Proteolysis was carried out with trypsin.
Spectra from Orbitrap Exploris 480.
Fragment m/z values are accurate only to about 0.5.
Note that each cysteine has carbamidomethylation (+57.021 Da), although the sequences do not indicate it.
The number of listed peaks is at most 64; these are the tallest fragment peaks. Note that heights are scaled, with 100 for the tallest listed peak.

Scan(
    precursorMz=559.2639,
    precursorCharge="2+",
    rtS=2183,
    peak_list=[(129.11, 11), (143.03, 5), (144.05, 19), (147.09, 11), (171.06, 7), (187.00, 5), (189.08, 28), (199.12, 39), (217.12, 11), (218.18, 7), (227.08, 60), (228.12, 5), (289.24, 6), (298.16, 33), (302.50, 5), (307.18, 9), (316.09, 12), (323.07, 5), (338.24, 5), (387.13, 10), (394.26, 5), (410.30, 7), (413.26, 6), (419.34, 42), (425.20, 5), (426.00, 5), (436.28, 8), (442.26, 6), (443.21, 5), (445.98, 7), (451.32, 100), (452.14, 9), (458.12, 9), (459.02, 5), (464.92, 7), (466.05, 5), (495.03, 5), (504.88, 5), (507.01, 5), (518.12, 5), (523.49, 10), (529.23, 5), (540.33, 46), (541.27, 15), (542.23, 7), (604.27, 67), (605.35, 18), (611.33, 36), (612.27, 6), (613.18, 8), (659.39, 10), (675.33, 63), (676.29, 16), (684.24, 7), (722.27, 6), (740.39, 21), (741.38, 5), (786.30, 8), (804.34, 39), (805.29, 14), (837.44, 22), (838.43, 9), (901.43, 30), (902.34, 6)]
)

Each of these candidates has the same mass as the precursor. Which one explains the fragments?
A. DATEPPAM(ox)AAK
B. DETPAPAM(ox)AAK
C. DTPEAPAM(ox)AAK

C - DTPEAPAM(ox)AAK. b and y ions matched: 10 for A, 12 for B and 15 for C.

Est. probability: 0.99
Identified fragments: y1 +K at 147.09, y3 +AA at 289.24, y4 +M(ox) at 436.28, y6 +PA at 604.27, y7 +A at 675.33, y7^2 at 338.24, y8 +E at 804.34, y9 +P at 901.43, y9^2 at 451.32, b2 +DT at 217.12, b6 at 611.33, y1-H2O at 129.11, y8-H2O at 786.30, b2-H2O at 199.12, b4-H2O at 425.20, a2 at 189.08, y6 iso1 at 605.35, b6 iso1 at 612.27, y7 iso1 at 676.29, y8 iso1 at 805.29, y9 iso1 at 902.34